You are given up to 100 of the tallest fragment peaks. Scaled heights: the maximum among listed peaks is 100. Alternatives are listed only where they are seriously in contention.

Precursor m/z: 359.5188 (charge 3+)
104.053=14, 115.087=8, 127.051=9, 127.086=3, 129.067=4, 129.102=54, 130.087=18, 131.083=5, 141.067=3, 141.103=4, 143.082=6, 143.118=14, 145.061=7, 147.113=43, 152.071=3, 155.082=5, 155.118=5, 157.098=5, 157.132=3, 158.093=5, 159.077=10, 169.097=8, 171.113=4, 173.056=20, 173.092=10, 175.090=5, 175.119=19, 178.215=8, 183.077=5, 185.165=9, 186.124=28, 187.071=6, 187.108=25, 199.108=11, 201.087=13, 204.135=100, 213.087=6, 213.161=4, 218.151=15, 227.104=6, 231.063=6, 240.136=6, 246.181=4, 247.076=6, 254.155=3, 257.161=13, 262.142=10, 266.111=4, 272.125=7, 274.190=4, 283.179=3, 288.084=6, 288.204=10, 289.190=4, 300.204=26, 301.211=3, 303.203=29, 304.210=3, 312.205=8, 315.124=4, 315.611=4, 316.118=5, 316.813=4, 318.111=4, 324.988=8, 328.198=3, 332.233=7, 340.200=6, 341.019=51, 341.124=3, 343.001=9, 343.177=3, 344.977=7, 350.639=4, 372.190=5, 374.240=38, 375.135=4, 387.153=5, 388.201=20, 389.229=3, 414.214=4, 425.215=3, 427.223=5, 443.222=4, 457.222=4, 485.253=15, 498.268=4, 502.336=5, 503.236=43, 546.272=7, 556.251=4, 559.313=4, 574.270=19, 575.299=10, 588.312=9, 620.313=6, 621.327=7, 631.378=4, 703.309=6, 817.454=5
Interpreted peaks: 104.053: imm(M) | 129.102: y1-H2O | 130.087: y1-NH3 | 147.113: y1 | 169.097: b2-NH3 | 186.124: b2 | 187.108: y2-NH3 | 204.135: y2 | 240.136: b3-NH3 | 257.161: b3 | 272.125: internal-AEA | 303.203: y3 | 318.111: internal-AMD | 374.240: y4 | 375.135: internal-GAMD | 387.153: internal-DAEA | 388.201: b4 | 546.272: a6 | 556.251: b6-H2O | 574.270: b6 | 703.309: b7
Plausible peptides:
#1 KGAMDAEAVGK [0.99]
Formula: C44H77N13O16S; Mass error: +1.3 ppm; Explained intensity: 43%; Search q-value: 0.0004; Neutral mass: 1075.535 Da

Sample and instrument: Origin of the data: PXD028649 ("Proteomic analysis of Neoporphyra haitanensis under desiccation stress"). The sample was taken from Pyropia haitanensis. Sample details: material: thalli; treatment: desiccation to 5% relative water content. Proteins were proteolysed with trypsin. Instrument: Orbitrap Fusion Lumos, HCD.